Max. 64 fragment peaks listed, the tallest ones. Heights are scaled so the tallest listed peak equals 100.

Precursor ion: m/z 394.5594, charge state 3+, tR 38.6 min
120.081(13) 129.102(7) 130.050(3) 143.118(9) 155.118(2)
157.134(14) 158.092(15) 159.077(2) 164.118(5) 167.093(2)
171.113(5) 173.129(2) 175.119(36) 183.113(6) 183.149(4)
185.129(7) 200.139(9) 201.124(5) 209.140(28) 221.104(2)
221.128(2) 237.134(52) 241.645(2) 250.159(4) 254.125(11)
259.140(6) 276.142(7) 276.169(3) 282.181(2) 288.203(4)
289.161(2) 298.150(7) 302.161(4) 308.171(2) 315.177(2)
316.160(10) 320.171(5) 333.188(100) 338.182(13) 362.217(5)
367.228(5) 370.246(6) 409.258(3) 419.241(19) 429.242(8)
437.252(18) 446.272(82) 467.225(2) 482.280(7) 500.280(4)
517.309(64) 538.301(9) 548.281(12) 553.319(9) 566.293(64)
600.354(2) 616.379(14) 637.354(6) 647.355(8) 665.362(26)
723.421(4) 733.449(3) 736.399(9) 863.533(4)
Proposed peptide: HVTVEVALGTR [firm, 99%]
PTMs: none
Formula: C51H88N16O16
Calculated monoisotopic mass: 1180.6564 Da
Bond coverage: 9 of 10
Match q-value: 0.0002
Neutral mass: 1180.656 Da
Order not shown by the fragments: H1-V2
Peak identities: {"143.118": "internal-VA-CO", "157.134": "internal-AL-CO", "158.092": "y_1-NH3", "159.077": "internal-GT", "171.113": "internal-VA", "173.129": "internal-VT-CO", "175.119": "y_1", "183.113": "internal-VT-H2O", "185.129": "internal-AL", "201.124": "internal-VT", "209.140": "a_2", "237.134": "b_2", "259.140": "y_2-NH3", "276.169": "y_2", "315.177": "y_3-H2O", "316.160": "y_3-NH3", "320.171": "b_3-H2O", "333.188": "y_3", "338.182": "b_3", "409.258": "a_4", "419.241": "b_4-H2O", "429.242": "y_4-NH3", "437.252": "b_4", "446.272": "y_4", "500.280": "y_5-NH3", "517.309": "y_5", "538.301": "a_5", "548.281": "b_5-H2O", "566.293": "b_5", "616.379": "y_6", "647.355": "b_6-H2O", "665.362": "b_6", "736.399": "b_7"}

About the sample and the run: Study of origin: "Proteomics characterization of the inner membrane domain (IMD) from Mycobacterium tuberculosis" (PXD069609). The material is from Mycobacterium tuberculosis TBR27. Sample details: material: inner membrane domain fraction; medium: Middlebrook 7H9 with OADC. Digestion of the proteins employed trypsin. MS/MS acquired on Q Exactive.